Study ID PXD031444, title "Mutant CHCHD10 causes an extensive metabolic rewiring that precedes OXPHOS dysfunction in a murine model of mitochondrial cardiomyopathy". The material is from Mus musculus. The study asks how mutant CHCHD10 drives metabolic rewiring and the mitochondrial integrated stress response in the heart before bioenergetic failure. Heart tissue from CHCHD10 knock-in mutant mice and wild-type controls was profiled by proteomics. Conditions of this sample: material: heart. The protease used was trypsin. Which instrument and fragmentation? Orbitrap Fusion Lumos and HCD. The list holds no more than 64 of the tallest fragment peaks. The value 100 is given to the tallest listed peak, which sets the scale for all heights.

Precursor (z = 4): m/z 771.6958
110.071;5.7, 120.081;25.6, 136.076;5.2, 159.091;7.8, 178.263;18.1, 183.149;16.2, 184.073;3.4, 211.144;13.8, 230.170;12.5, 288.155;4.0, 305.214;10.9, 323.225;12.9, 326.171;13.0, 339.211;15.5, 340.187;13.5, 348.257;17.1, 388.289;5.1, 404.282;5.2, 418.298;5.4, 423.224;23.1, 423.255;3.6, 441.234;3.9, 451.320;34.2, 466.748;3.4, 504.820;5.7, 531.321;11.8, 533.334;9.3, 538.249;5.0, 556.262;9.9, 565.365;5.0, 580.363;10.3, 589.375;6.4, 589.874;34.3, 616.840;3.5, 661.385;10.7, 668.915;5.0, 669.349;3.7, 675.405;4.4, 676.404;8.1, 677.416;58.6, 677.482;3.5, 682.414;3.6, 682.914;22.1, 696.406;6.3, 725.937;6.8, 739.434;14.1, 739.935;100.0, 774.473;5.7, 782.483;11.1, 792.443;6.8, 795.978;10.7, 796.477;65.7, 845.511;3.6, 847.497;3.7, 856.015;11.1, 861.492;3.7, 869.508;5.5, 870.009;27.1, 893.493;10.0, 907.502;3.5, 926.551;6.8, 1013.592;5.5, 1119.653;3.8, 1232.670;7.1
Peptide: [TMTpro]-AK[TMTpro]AEGLWNLFLPLETDPEK[TMTpro] - 0.99
Precursor mass error: +0.5 ppm | Intensity explained: 66% | Cleavages seen: 13 of 18 | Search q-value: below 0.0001 | Stretches of unproven order: A1-E4, P12-E14
Fragment assignments:
451.32: y1
580.36: y2
677.42: y3
339.21: y3++
792.44: y4
893.49: y5
1232.67: y8
616.84: y8++
504.82: b4++
533.33: b5++
589.87: b6++
682.91: b7++
739.94: b8++
796.48: b9++
870.01: b10++
926.55: b11++
861.49: b10-NH3++
348.26: a1
183.15: int. LP-CO
211.14: int. LP
340.19: int. PLE
441.23: int. PLET
556.26: int. PLETD
120.08: F immonium
159.09: W immonium
305.21: whole tag